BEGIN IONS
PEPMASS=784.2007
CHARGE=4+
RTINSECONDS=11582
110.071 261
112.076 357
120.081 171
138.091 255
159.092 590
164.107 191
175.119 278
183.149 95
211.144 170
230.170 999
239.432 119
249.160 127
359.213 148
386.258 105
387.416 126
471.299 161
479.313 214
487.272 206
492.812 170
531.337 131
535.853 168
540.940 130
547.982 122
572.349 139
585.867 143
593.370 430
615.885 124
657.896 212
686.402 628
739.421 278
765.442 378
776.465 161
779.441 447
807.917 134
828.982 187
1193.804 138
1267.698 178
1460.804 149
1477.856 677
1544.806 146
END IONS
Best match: (+229.16)-EQIK(+229.16)LDEGWVPLETMIK(+229.16)FNR
Assignment confidence: secure
Runners-up: none found
Formula: C135[13C]12H236N31[15N]3O38S | Error: +3.9 ppm | Bonds covered: 11 of 19 | Protein: Lupus La protein homolog (Ssb, P32067) | Location: 38-57 | Precursor neutral mass: 3132.774 Da
Matched peaks:
  120.081 F immonium
  159.092 W immonium
  175.119 y1
  183.149 int(PL-CO)
  211.144 int(PL)
  230.170 cleaved tag
  359.213 b1
  479.313 b4^2
  487.272 b2
  535.853 b5^2
  593.370 b6^2
  657.896 b7^2
  686.402 b8^2
  739.421 y10^2
  776.465 y4-NH3
  779.441 b9^2
  828.982 b10^2
  1267.698 y8
  1460.804 y10-NH3
  1477.856 y10

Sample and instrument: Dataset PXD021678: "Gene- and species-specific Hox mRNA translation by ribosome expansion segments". Source species: Mus musculus. 4xS1m aptamer RNA affinity pulldown from cryomilled lysates, RNase A elution, reduction/alkylation, trypsin digestion, C18 desalting, TMT 6plex labelling; nano-UPLC C18 180 min gradient, Orbitrap Elite data-dependent top-15 HCD. Experimental condition: strain: C3H/10T1/2; material: cell lysate; extract: 4xS1m aptamer RNA pulldown, RNase A eluate. The digestion used trypsin. Note that the data were acquired on LTQ Orbitrap Elite with HCD fragmentation.